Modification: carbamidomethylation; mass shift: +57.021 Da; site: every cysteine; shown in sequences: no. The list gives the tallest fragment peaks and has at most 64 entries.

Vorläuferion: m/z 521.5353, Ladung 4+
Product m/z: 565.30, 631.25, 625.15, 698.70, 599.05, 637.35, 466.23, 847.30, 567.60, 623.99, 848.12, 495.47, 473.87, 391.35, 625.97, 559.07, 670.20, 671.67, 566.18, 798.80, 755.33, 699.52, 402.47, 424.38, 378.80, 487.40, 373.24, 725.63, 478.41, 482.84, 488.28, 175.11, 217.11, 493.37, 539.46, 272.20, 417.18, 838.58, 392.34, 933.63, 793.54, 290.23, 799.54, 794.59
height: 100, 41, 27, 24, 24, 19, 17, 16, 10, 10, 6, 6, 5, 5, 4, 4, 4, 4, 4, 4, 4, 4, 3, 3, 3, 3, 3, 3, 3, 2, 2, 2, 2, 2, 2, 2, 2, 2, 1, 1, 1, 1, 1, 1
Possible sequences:
1. SSDTPSIFDIARPLHVSLK - 99%
Modified residues: none | Chemical formula: C93H151N25O29 | Theoretical neutral mass: 2082.1110 Da | Precursor error: +0.5 ppm | Explained intensity: 69% | Backbone bonds with an ion: 8 of 18 | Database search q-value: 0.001 | Precursor neutral mass: 2082.112 Da | Order not shown by the fragments: S6-I7, I10-R12, P13-K19
Identified fragments:
  175.11 b(2)
  466.23 y(12)^3+
  565.30 y(15)^3+
  567.60 y(10)^2+
  599.05 y(16)^3+
  625.15 y(11)^2+
  631.25 y(17)-18^3+
  698.70 y(12)^2+
  793.54 y(7)
  798.80 y(14)^2+
  847.30 y(15)^2+

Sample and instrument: The sample was prepared from Gallus gallus. Digested with trypsin. The data come from LTQ Orbitrap Velos. The fragment scans are low resolution (about ±0.5 m/z).